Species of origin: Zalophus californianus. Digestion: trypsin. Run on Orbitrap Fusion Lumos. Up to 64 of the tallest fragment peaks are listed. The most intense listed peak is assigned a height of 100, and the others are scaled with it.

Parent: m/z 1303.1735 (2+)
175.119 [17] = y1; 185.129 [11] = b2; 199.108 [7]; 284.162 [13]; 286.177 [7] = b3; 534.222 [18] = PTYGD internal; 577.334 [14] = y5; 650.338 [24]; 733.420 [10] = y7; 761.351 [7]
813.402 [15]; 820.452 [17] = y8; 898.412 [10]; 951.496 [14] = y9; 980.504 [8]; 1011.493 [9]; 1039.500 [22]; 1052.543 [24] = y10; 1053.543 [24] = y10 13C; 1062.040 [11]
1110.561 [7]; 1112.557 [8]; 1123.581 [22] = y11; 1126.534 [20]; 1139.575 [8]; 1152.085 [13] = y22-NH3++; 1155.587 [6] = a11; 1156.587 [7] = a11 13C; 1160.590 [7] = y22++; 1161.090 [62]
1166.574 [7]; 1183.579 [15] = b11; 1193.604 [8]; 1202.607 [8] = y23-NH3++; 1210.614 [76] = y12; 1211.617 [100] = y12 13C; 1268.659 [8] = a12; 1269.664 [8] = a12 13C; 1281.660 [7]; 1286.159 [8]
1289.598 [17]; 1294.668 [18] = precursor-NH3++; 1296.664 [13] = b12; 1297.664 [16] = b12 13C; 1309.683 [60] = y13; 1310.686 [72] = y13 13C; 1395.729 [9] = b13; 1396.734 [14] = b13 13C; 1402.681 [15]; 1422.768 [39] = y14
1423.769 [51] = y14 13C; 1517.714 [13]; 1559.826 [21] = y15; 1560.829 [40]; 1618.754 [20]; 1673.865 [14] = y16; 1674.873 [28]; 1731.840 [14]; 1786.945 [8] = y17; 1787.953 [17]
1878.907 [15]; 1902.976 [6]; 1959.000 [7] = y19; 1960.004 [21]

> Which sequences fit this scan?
{"LATPTYGDLNHLVSATMSGVTTSLR": "confident"}
Likely also present: STLINSLFLTDLYSPEYPGPSHR [z=2] - 650.338 (y6), 813.402 (y7), 1039.500 (y9), 1126.534 (y10), 1289.598 (y11), 1402.681 (y12), 1517.714 (y13), 1618.754 (y14), 1731.840 (y15), 1878.907 (y16)